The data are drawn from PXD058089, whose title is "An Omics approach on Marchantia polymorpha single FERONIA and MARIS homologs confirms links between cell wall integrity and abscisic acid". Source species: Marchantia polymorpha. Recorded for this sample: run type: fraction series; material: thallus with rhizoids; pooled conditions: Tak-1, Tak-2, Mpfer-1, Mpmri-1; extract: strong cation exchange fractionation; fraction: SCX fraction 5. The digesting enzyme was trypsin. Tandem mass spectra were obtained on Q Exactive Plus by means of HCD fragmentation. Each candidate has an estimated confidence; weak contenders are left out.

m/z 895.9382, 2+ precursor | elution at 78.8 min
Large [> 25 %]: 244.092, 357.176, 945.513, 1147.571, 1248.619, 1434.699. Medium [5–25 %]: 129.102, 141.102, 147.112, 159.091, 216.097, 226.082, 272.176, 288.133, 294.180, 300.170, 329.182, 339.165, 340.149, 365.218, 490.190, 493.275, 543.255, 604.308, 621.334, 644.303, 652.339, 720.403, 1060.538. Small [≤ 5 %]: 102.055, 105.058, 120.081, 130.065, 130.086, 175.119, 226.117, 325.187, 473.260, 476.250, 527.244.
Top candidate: NELWTSDPQVQQAFK
How sure: confident
Elemental formula: C80H119N21O26
Theoretical neutral mass: 1789.8635 Da
Precursor error: -0.9 ppm
Protein match: Lipoxygenase (AXG93_223s1240, A0A176W5H8)
Ions assigned: 147.11 = y1; 294.18 = y2; 365.22 = y3; 493.28 = y4; 621.33 = y5; 720.40 = y6; 945.51 = y8; 473.26 = y8++; 1060.54 = y9; 1147.57 = y10; 1248.62 = y11; 1434.70 = y12; 244.09 = b2; 357.18 = b3; 543.26 = b4; 644.30 = b5; 129.10 = y1-H2O; 130.09 = y1-NH3; 476.25 = y4-NH3; 604.31 = y5-NH3; 226.08 = b2-H2O; 339.17 = b3-H2O; 340.15 = b3-NH3; 216.10 = a2; 329.18 = a3; 226.12 = PQ internal; 272.18 = LW-CO internal; 288.13 = WT internal; 300.17 = LW internal; 325.19 = PQV internal; 490.19 = WTSD internal; 652.34 = PQVQQA internal; 102.06 = immonium E; 120.08 = immonium F; 159.09 = immonium W